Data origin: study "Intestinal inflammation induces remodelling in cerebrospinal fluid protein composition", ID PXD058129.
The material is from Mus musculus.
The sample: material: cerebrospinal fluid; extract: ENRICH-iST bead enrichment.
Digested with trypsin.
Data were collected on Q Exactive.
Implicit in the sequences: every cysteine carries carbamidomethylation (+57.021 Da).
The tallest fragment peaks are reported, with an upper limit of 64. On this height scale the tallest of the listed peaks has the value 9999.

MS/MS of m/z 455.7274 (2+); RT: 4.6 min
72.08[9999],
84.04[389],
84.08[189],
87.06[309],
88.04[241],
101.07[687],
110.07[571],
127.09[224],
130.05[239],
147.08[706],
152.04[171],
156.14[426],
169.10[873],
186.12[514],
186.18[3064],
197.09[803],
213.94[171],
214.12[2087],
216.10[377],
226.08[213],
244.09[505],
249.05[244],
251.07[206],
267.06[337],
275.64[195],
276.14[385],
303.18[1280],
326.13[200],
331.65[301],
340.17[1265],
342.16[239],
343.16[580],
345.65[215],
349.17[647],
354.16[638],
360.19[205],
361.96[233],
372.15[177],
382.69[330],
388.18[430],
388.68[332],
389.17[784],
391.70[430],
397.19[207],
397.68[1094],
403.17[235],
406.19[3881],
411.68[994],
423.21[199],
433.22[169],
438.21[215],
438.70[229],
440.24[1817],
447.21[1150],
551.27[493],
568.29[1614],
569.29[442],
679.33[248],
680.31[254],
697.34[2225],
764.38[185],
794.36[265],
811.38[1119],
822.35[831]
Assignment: VNEQHRQ
Chance of being right: 0.99
Modifications: none | Elemental formula: C36H59N15O13 | Precursor error: -1.6 ppm | Matched intensity: 74% | Bond coverage: 6 of 6 | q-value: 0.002 | Organism: Mus musculus
Peaks accounted for: y1 147.08, y2 303.18, y3 440.24, y4 568.29, y5 697.34, y5(2+) 349.17, y6 811.38, y6(2+) 406.19, b2 214.12, b3 343.16, b6 764.38, b6(2+) 382.69, y1-NH3 130.05, y3-NH3 423.21, y4-NH3 551.27, y4-NH3(2+) 276.14, y5-H2O 679.33, y5-NH3 680.31, y5-H2O(2+) 340.17, y6-NH3 794.36, y6-H2O(2+) 397.19, y6-NH3(2+) 397.68, b2-NH3 197.09, b3-NH3 326.13, a2 186.12, precursor-NH3(2+) 447.21, internal NE-CO 216.10, internal NE-H2O 226.08, internal NE 244.09, internal NEQ 372.15, immonium V 72.08, immonium E-H2O 84.04, immonium N 87.06, immonium Q 101.07, immonium H 110.07